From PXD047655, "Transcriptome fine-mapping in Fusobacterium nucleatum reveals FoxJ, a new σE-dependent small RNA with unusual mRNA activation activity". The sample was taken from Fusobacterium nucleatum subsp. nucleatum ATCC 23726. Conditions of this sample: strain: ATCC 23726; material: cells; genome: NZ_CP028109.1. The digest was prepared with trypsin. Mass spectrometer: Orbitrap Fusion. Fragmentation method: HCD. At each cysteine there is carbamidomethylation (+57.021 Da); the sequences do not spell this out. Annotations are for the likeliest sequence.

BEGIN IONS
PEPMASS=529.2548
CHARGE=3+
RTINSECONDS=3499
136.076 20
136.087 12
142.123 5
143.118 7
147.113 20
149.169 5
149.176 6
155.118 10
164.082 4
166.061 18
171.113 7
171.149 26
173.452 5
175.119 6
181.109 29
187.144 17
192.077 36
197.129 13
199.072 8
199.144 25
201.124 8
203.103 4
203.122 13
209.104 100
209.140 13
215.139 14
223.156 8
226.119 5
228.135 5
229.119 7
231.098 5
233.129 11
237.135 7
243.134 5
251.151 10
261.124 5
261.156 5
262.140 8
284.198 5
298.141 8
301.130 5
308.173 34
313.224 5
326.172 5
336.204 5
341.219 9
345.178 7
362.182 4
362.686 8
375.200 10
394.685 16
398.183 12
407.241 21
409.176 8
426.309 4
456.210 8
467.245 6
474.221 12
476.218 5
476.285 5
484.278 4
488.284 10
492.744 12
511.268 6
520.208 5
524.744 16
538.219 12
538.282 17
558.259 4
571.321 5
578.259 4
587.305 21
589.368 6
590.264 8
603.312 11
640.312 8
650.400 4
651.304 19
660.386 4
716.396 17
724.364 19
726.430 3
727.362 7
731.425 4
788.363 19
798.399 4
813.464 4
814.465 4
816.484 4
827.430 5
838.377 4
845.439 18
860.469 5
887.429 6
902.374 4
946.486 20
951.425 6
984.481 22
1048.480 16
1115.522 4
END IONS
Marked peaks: y1 (147.113), y2 (262.140), y3 (409.176), y4 (538.219), y5 (651.304), y6 (788.363), y6++ (394.685), y7 (951.425), y7++ (476.218), y8 (1048.480), y8++ (524.744), y9++ (590.264), b2 (209.104), b3 (308.173), b4 (407.241), b5 (538.282), b7 (798.399), y3-CH4SO (345.178), y4-CH4SO (474.221), y4-H2O (520.208), y5-CH4SO (587.305), y6-CH4SO (724.364), y6-CH4SO++ (362.686), y7-CH4SO (887.429), y8-CH4SO (984.481), y8-CH4SO++ (492.744), y9-CH4SO (1115.522), a2 (181.109), int(HVV) (336.204), int(PYH) (398.183), int(HVVM) (467.245), int(PYHI) (511.268), int(PYHIE) (640.312), immonium Y (136.076)
Putative peptide: AHVVMPYHIEM[Oxidation]DK - 99%
Elemental formula: C70H108N18O20S2
Monoisotopic mass: 1584.7429 Da
Mass error: -0.2 ppm
Bonds covered: 11 of 12
Protein's organism: Fusobacterium nucleatum
Precursor neutral mass: 1584.743 Da
Order not fixed by the main ion series: A1-H2